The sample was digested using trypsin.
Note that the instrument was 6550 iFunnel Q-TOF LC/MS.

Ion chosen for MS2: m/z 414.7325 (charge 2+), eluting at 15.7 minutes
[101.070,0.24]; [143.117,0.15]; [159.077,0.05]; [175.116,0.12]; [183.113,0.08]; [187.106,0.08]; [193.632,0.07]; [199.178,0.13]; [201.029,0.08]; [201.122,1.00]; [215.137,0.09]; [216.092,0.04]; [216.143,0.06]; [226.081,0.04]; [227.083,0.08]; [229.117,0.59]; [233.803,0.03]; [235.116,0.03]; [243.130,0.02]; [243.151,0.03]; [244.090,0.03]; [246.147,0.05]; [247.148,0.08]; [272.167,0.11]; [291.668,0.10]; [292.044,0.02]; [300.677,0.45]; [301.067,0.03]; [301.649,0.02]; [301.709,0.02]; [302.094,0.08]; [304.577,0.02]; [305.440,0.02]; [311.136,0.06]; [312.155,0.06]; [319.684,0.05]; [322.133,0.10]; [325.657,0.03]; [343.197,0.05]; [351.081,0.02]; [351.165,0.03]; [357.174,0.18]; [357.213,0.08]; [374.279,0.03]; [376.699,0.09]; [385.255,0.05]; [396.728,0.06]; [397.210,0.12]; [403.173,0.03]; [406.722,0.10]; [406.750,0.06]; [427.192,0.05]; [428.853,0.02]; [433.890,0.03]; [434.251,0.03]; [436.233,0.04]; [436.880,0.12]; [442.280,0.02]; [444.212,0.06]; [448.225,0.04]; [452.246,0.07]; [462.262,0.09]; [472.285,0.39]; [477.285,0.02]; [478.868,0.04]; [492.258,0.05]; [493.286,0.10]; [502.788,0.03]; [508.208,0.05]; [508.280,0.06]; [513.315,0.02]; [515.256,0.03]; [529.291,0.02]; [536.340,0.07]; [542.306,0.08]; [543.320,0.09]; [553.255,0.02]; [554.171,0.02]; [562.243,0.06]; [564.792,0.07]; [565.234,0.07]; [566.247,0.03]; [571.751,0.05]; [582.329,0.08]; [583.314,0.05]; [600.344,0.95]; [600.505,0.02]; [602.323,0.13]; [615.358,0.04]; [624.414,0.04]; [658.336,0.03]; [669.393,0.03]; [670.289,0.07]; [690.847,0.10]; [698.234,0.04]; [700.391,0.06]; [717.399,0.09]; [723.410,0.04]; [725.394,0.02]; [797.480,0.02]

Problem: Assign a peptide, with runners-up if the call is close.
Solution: DIQSLPR
Match confidence: 99%

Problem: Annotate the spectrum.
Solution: 101.070 imm. Q, 175.116 y1+, 201.122 a2+, 229.117 b2+, 272.167 y2+, 291.668 y5-H2O++, 300.677 y5++, 357.174 b3+, 357.213 y6++, 385.255 y3+, 444.212 b4+, 472.285 y4+, 582.329 y5-H2O+, 583.314 y5-NH3+, 600.344 y5+

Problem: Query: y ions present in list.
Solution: y1, y2, y3, y4, y5 and y6.

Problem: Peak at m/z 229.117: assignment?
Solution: Peak m/z 229.117 -> b2+: the first 2 residues (DI), charge 1+.

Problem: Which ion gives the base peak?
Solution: mz=201.122; ion=a2+; description=the first 2 residues (DI), charge 1+, minus CO

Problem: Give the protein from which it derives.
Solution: EH domain-containing protein 3 (EHD3, Q9NZN3), residues 281 to 287 (other genes whose proteins hold it: 1).